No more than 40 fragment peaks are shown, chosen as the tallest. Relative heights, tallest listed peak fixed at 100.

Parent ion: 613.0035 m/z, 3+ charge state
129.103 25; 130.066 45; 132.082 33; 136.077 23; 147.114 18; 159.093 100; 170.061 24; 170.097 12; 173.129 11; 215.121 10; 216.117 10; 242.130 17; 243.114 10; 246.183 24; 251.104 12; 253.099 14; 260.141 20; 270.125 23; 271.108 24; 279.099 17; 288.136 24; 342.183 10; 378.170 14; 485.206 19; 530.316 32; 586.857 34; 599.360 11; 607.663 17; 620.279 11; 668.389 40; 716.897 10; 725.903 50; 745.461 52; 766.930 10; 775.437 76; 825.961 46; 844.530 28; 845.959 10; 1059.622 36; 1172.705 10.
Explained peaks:
mz,ion
129.10,y1-H2O
136.08,immonium Y
147.11,y1
159.09,immonium W
246.18,y2
251.10,internal-DY-CO
260.14,a2
270.13,b2-H2O
279.10,internal-DY
288.14,b2
378.17,internal-VDY
530.32,y10++
586.86,y11++
668.39,y12++
716.90,y13-H2O++
725.90,y13++
745.46,y7
766.93,y14-NH3++
775.44,y14++
825.96,y15++
844.53,y8
1059.62,y10
1172.71,y11
Top hit: WTVDYLSQVGGKKEVK
Estimated probability: 99%
Close rivals: -
PTMs: none | Elemental formula: C84H133N21O25 | Calculated monoisotopic mass: 1835.9781 Da | Mass error: +5.7 ppm | From protein: tRNA wybutosine-synthesizing protein 5 (TYW5, A2RUC4) | Position in protein: 44-59 | Stretches of unproven order: S7-Q8, G10-E14

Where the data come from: Species: Homo sapiens. Enzyme used for proteolysis: trypsin. Peptides were fragmented with HCD.